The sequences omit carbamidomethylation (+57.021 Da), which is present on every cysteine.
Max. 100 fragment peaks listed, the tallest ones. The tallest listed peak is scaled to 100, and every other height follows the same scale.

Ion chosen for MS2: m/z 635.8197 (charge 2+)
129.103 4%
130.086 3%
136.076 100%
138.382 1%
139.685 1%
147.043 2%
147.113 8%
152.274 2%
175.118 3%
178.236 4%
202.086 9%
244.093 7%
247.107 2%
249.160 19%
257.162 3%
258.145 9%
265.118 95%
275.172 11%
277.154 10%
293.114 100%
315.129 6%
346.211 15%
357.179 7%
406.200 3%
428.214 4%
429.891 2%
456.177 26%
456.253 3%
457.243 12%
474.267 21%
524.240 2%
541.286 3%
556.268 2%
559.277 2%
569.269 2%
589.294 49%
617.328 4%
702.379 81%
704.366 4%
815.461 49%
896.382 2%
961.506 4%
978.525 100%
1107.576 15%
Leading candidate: YEYLLDQAQK
Probability correct: 99%
Elemental formula: C58H87N13O19 | Monoisotopic mass: 1269.6241 Da | Intensity explained: 94% | Backbone bonds with an ion: 9 of 9 | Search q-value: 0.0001 | Observed mass: 1269.625 Da
Fragment annotation:
m/z 147.113: y1
m/z 275.172: y2
m/z 346.211: y3
m/z 474.267: y4
m/z 589.294: y5
m/z 702.379: y6
m/z 815.461: y7
m/z 978.525: y8
m/z 1107.576: y9
m/z 293.114: b2
m/z 456.177: b3
m/z 129.103: y1-H2O
m/z 130.086: y1-NH3
m/z 257.162: y2-H2O
m/z 258.145: y2-NH3
m/z 457.243: y4-NH3
m/z 961.506: y8-NH3
m/z 265.118: a2
m/z 244.093: int. DQ
m/z 249.160: int. YL-CO
m/z 277.154: int. YL
m/z 315.129: int. DQA
m/z 357.179: int. LDQ
m/z 406.200: int. EYL
m/z 428.214: int. LDQA
m/z 136.076: imm Y

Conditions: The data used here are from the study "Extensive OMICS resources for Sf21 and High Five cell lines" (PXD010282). The study's record names Spodoptera frugiperda and Trichoplusia ni. Digestion: trypsin. The peak lists were processed by MaxQuant, which moves fragments of known charge to their 1+ m/z.